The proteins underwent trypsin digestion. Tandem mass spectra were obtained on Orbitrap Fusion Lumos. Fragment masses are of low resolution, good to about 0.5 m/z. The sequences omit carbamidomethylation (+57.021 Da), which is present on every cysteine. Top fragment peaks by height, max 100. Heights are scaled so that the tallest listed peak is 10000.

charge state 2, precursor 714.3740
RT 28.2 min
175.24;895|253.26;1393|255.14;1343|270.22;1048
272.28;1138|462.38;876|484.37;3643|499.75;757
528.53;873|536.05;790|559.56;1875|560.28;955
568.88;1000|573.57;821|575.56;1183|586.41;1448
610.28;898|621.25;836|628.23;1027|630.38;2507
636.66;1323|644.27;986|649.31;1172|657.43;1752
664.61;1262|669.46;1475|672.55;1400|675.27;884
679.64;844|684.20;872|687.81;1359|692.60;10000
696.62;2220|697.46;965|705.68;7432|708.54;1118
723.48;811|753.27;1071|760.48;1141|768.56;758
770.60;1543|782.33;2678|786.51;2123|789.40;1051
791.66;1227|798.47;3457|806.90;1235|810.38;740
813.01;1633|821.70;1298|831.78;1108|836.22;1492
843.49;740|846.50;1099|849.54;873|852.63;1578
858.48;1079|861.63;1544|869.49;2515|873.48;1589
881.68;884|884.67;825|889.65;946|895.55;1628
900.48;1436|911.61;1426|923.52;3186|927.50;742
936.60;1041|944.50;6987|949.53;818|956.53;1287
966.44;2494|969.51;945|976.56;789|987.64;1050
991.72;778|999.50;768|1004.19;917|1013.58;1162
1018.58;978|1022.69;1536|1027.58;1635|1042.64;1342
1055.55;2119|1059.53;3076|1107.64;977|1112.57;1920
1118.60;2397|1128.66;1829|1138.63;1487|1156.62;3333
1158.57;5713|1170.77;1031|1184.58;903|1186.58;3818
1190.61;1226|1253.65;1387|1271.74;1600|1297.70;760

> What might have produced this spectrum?
* LRVDANEAWTPR | 99%

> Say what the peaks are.
175.24 [y1]; 253.26 [b2-17]; 255.14 [y2-17]; 270.22 [b2]; 272.28 [y2]; 484.37 [b4]; 630.38 [y5]; 669.46 [b6]; 705.68 [precursor-18^2]; 798.47 [b7]; 869.49 [b8]; 873.48 [y7]; 927.50 [y8-17]; 944.50 [y8]; 1055.55 [b9]; 1059.53 [y9]; 1138.63 [b10-18]; 1156.62 [b10]; 1158.57 [y10]; 1253.65 [b11]; 1297.70 [y11-17]